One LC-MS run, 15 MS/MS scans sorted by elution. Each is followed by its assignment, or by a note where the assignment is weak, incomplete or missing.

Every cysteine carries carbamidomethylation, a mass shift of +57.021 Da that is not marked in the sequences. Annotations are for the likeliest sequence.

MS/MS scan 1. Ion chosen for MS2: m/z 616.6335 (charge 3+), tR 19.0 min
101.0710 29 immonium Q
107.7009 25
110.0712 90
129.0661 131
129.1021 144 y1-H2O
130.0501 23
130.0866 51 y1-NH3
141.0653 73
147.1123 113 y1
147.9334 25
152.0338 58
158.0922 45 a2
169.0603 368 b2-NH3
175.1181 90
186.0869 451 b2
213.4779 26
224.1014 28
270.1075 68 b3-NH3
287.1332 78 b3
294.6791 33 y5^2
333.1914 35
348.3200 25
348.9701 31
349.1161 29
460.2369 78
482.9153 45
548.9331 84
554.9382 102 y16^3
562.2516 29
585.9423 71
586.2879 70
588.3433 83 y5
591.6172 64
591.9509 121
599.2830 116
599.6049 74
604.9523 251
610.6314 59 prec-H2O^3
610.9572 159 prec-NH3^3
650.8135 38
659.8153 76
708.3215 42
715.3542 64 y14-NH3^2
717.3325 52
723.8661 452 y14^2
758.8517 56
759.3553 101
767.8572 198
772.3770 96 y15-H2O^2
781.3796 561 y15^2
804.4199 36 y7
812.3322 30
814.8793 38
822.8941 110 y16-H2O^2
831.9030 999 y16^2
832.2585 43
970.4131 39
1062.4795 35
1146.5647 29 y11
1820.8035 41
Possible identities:
1. GQTN[Deamidated]GSRPSSASEIRGDK 80%
2. something unlisted 20%

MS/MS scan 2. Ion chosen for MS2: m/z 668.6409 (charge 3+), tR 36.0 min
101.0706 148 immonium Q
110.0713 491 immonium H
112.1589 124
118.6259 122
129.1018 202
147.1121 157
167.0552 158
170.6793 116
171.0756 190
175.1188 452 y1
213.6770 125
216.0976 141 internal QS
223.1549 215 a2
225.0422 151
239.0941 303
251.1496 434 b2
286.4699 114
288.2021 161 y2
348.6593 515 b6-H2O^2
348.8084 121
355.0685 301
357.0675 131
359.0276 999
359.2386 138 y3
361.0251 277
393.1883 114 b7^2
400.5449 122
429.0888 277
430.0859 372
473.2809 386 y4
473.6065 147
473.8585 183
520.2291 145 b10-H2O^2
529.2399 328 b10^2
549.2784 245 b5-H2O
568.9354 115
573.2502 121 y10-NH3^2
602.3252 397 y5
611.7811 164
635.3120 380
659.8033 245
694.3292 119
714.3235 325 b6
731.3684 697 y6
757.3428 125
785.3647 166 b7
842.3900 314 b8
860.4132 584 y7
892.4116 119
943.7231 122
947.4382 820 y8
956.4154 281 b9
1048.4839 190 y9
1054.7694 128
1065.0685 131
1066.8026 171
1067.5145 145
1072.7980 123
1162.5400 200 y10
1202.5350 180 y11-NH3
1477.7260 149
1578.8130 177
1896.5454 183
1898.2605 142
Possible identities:
1. HLQSTM[Oxidation]AGNTSEEENALR 99%
Modified residues: oxidation on M6 | Elemental formula: C79H130N26O33S | Share of listed intensity explained: 52% | Cleavages seen: 13 of 17

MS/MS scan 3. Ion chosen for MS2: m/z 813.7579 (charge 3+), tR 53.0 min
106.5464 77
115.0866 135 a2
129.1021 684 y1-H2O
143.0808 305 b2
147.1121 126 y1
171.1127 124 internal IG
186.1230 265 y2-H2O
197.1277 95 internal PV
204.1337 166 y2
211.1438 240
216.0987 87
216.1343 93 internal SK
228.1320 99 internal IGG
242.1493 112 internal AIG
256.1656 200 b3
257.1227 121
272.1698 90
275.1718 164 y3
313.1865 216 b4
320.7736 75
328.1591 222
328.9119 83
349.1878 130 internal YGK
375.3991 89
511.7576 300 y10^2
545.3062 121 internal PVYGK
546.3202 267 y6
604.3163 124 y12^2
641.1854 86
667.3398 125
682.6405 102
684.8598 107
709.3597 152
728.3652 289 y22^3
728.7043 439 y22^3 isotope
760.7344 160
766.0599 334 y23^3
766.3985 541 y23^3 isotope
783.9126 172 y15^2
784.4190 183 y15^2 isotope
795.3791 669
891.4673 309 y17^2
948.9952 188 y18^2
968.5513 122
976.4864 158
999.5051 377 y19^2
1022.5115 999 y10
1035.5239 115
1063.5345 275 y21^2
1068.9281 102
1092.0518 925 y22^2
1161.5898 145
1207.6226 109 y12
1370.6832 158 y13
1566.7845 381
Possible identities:
1. AAIGGATDSKPVYGKPTYDGTLAGK isolated at M+1 99%
Modified residues: none | Elemental formula: C108H172N28O36 | Share of listed intensity explained: 72% | Cleavages seen: 14 of 24

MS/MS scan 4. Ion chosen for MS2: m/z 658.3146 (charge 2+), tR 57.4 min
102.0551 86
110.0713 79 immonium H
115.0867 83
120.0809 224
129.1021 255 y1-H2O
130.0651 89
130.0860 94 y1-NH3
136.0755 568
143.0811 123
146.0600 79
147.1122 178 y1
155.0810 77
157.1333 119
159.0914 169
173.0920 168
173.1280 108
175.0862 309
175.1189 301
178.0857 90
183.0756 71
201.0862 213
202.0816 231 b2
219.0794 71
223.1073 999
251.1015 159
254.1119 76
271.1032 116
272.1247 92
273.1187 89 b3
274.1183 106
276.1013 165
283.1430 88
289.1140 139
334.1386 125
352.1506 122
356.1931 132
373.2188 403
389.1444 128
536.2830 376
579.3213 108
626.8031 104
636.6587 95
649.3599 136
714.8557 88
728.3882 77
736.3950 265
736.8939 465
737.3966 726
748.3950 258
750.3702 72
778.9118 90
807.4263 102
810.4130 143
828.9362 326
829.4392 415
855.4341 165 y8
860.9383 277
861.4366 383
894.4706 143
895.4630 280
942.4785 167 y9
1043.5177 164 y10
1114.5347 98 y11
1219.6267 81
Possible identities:
1. SNATSGGTHDQIK 60%
2. something unlisted 40%

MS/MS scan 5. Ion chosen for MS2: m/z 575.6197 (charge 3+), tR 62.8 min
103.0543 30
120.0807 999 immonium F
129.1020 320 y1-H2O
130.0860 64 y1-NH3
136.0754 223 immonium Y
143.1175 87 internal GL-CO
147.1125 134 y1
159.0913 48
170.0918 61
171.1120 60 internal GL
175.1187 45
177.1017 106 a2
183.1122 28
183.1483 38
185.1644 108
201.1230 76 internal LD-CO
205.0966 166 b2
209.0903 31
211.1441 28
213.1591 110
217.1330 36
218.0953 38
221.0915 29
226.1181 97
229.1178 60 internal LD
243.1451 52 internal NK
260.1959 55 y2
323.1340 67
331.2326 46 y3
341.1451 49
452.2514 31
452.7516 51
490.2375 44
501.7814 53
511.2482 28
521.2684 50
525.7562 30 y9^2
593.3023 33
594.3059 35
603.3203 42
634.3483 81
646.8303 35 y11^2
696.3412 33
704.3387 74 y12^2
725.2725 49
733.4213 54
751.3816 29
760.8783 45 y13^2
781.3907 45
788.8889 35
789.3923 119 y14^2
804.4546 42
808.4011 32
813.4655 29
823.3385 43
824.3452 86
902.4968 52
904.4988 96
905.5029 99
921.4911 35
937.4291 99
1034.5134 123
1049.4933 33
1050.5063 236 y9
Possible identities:
1. FGLDNKP[Oxidation]ADQEYALK 65%
2. something unlisted 35%

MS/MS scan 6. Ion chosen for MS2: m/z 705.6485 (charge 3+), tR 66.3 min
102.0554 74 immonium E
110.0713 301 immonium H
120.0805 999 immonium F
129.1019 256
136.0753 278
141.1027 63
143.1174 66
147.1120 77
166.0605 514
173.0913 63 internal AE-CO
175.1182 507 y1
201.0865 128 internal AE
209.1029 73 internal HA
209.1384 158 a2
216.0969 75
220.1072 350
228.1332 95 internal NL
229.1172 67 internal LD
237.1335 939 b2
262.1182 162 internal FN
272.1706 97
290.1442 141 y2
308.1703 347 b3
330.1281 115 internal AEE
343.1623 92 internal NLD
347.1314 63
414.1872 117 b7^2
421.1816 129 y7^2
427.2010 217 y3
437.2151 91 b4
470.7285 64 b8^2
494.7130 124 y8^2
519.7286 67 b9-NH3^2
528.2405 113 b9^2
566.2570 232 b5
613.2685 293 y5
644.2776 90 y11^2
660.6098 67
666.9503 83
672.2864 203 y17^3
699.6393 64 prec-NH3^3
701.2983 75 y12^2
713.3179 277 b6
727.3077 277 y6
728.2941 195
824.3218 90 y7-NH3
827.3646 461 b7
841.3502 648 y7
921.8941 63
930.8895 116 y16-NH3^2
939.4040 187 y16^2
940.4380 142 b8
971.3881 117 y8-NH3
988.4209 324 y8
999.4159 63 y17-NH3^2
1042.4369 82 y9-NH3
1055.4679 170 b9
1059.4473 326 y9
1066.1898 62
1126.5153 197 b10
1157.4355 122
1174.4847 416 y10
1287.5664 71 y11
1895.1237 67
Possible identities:
1. VHAEEFNLDAFNNGEHDR isolated at M+1 99%
Modified residues: none | Elemental formula: C90H128N28O32 | Share of listed intensity explained: 80% | Cleavages seen: 16 of 17

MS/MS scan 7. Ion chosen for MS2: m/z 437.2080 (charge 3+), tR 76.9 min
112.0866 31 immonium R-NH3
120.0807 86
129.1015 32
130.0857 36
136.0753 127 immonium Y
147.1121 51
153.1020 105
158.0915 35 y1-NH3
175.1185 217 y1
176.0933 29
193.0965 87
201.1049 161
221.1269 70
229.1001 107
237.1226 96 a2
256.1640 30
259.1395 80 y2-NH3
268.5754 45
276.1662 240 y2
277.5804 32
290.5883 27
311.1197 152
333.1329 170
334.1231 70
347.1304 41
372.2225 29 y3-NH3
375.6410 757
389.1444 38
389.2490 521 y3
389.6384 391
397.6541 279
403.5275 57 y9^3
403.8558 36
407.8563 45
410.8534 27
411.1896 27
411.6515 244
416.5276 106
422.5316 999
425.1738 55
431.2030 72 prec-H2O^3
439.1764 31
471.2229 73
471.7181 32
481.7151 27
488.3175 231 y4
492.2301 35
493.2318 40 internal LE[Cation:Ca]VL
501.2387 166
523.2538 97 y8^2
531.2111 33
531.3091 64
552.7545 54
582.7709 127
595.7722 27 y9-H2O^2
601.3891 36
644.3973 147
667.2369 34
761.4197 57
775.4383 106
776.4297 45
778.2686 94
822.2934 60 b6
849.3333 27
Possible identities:
1. TYYNLEVLTR with a calcium ion in place of two protons (+37.947 Da) (unlocalised) 90%

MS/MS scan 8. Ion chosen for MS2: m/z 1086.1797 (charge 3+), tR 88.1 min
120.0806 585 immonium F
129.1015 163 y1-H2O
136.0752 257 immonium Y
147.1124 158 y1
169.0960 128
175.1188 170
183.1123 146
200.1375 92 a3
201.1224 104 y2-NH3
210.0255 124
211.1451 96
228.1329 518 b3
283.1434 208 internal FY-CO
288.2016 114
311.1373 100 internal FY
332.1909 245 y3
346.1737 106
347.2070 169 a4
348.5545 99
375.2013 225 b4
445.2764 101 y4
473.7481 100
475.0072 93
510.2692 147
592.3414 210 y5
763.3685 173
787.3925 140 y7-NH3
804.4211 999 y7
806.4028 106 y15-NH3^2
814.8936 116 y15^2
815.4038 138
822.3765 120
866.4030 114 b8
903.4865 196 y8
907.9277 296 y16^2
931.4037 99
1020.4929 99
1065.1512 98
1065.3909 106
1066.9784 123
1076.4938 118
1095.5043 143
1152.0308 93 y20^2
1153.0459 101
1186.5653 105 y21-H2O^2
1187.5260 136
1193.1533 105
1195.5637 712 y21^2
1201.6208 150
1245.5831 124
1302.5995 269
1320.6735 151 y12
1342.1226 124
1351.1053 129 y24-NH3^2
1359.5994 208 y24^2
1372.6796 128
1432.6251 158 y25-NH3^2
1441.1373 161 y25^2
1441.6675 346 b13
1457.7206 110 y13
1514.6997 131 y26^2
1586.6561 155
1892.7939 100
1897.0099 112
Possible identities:
1. AGVFYDNVSNCTIWGNHSTTQVPDFLNAK isolated at M+1 98%
Modified residues: only the fixed ones | Elemental formula: C144H211N39O46S | Share of listed intensity explained: 65% | Cleavages seen: 15 of 28

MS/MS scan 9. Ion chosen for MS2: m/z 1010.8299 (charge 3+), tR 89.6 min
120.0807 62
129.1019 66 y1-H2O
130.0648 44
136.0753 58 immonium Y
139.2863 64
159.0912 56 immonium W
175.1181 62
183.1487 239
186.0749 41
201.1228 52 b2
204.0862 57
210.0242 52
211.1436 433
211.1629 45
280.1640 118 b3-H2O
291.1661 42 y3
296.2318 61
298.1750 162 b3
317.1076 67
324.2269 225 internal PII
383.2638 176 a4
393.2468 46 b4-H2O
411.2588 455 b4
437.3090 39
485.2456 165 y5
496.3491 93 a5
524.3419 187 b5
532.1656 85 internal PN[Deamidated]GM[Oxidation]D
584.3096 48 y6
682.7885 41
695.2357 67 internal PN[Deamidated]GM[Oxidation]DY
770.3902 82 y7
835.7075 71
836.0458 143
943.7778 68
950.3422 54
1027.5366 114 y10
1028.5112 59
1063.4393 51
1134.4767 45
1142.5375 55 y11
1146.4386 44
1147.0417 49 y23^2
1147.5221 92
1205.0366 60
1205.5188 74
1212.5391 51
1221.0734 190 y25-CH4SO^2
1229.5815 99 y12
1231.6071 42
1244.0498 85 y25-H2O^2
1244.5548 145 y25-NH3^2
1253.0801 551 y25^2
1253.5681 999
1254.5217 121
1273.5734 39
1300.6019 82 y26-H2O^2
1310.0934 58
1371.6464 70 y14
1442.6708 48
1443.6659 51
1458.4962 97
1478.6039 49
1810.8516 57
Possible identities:
1. ISPIIPN[Deamidated]GM[Oxidation]DYPSALAAASDGSLWVGHGSK isolated at M+2 90%
Modified residues: deamidation on N7 and oxidation on M9 | Elemental formula: C134H206N34O44S | Share of listed intensity explained: 50% | Cleavages seen: 13 of 29

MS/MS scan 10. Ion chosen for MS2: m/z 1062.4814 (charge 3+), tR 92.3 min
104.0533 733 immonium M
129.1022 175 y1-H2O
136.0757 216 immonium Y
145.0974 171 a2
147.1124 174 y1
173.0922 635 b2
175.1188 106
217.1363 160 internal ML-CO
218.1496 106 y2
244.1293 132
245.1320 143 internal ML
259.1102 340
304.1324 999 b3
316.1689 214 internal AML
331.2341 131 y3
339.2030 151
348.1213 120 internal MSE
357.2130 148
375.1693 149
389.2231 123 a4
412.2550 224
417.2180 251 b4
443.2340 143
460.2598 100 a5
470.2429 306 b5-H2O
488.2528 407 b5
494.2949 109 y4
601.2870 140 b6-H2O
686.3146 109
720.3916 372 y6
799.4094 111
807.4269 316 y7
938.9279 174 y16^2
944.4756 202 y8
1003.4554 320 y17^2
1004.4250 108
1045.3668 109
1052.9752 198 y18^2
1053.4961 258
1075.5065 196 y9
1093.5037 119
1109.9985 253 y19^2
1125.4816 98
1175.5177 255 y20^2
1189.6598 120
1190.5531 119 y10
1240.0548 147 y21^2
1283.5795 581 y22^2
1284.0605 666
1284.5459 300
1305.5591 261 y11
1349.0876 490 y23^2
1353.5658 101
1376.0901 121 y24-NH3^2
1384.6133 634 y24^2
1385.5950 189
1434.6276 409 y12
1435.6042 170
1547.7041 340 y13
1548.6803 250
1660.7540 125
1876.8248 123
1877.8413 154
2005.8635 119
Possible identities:
1. TAMLAMSEMNVESEIIEDDMHSPEYLAK isolated at M+1 99%
Modified residues: none | Elemental formula: C134H214N32O49S4 | Share of listed intensity explained: 70% | Cleavages seen: 23 of 27

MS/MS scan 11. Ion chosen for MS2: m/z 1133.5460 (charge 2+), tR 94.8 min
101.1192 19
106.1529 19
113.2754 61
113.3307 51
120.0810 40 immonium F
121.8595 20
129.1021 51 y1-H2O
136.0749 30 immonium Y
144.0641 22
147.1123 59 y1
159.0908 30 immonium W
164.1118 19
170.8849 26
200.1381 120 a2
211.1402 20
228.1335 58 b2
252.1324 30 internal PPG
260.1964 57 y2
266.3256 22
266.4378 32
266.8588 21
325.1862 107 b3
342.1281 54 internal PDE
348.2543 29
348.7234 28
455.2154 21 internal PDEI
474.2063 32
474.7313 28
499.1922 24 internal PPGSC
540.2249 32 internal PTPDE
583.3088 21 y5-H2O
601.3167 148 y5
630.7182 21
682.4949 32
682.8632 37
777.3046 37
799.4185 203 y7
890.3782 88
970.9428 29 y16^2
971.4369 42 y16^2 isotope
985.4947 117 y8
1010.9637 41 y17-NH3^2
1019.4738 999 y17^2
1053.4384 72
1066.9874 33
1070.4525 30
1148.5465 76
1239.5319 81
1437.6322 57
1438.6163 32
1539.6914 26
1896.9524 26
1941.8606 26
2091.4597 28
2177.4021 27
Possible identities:
1. NLPPGSCMFIYWPTPDEIK isolated at M+1 90%
Modified residues: only the fixed ones | Elemental formula: C105H153N23O29S2 | Share of listed intensity explained: 66% | Cleavages seen: 7 of 18

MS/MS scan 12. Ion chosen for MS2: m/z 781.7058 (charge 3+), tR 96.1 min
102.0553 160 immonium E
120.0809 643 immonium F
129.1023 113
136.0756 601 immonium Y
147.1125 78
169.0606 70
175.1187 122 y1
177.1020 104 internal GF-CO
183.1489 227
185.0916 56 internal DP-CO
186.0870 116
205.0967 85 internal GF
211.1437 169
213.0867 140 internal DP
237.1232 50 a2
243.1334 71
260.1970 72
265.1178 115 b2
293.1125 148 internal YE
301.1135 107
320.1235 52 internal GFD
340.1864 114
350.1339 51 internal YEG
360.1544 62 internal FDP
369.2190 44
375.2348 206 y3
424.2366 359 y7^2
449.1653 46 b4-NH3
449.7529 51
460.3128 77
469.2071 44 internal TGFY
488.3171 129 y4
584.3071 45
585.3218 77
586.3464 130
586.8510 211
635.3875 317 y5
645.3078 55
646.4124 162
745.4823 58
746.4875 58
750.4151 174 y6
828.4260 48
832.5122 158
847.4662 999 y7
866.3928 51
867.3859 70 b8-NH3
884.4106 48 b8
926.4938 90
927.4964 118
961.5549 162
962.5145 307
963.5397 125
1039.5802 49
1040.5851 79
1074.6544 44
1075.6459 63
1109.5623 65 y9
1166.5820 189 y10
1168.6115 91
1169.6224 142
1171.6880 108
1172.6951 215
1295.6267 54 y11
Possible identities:
1. YTNSLTGFYEGFDPDFISIR isolated at M+1 99%
Modified residues: none | Elemental formula: C109H152N24O34 | Share of listed intensity explained: 56% | Cleavages seen: 11 of 19

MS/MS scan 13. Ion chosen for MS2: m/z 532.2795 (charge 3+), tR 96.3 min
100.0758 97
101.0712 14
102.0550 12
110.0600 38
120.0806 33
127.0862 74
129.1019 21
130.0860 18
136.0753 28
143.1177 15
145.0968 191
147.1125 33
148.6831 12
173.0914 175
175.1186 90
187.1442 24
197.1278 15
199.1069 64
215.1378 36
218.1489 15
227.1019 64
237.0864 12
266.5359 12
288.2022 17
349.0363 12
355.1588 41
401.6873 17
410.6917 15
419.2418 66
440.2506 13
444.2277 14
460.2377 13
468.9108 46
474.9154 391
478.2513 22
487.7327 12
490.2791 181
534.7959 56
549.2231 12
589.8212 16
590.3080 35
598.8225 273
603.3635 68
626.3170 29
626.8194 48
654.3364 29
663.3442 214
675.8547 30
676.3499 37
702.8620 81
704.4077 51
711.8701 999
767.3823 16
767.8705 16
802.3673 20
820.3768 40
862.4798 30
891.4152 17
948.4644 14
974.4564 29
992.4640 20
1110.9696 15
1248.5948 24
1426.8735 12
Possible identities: none found

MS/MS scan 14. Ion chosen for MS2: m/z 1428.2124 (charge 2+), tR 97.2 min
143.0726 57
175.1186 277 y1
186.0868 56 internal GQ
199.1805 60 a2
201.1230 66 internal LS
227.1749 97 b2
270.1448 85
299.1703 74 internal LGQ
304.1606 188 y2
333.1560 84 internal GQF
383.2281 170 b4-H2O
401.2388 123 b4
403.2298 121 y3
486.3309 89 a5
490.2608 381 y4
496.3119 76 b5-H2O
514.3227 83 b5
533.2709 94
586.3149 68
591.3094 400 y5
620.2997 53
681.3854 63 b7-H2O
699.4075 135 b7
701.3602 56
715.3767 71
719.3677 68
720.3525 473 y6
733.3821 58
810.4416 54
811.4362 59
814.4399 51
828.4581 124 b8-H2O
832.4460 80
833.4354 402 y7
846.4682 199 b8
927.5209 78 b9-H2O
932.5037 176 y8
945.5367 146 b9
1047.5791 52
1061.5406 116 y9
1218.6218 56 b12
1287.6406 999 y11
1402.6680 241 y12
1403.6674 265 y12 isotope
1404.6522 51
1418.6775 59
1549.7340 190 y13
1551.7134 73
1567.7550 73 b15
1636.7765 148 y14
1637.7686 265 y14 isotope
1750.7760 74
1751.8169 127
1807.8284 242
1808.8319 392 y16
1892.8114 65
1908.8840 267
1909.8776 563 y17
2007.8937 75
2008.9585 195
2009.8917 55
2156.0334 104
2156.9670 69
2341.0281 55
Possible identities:
1. ILSSLGQFVTGN[Deamidated]SFDPEEVIETSVER isolated at M+1 85%
2. something unlisted 15%
Modified residues: deamidation on N12 | Elemental formula: C125H196N30O46 | Share of listed intensity explained: 76% | Cleavages seen: 20 of 25

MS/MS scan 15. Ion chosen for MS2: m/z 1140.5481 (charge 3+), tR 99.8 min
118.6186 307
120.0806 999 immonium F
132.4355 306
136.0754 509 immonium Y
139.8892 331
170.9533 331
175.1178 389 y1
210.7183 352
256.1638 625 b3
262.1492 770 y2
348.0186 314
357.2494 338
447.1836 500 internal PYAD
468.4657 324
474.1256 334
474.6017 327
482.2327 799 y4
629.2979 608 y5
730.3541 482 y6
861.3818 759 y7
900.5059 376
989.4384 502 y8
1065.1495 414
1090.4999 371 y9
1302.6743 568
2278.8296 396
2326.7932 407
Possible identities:
1. AALVADQIAPYADFFSFGTNDLTQMTFGYSR isolated at M+2 85%
2. something unlisted 15%
Modified residues: none | Elemental formula: C156H225N37O48S | Share of listed intensity explained: 57% | Cleavages seen: 9 of 30

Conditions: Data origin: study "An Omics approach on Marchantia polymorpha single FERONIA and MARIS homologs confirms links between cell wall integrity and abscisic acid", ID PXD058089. Material from Marchantia polymorpha was analysed. The sample: run type: fraction series; material: thallus with rhizoids; pooled conditions: Tak-1, Tak-2, Mpfer-1, Mpmri-1; extract: strong cation exchange fractionation; fraction: SCX fraction 8. Proteins were digested with trypsin. Spectra were recorded on Q Exactive Plus using HCD fragmentation.